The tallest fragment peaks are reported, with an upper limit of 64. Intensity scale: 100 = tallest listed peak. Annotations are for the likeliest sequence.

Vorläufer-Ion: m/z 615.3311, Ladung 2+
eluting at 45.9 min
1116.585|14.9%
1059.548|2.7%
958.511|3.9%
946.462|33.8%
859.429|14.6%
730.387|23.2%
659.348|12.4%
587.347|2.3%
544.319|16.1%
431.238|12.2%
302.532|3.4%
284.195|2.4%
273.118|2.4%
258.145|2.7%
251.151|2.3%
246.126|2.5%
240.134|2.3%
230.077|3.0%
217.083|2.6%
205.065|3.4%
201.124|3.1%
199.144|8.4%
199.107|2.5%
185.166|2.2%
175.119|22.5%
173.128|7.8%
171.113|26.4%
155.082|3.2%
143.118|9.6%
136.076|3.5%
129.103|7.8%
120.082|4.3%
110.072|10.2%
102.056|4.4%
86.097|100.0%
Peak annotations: 175.12: y1, 431.24: y4, 544.32: y5, 659.35: y6, 730.39: y7, 859.43: y8, 946.46: y9, 1059.55: y10, 171.11: b2, 284.20: b3, 143.12: a2, 173.13: int. LS-28, 201.12: int. LS, 217.08: int. SE, 240.13: int. GLS-18, 258.15: int. GLS, 86.10: Imm-L/I, 102.06: Imm-E
Candidates, best first:
#1 IGLSEADLGAQR (prob. 0.99)
Modified residues: none
Molecular formula: C51H88N16O19
Calculated mass: 1228.6412 Da
Bond coverage: 8 of 11
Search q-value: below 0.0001

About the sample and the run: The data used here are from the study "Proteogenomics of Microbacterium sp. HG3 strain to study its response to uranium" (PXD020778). The sample was taken from Microbacterium sp. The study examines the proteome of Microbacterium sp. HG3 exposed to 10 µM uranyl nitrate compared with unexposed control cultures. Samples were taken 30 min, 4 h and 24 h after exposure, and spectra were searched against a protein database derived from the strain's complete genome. Sample details: strain: HG3. The digesting enzyme was trypsin. The spectra were recorded on Q Exactive HF.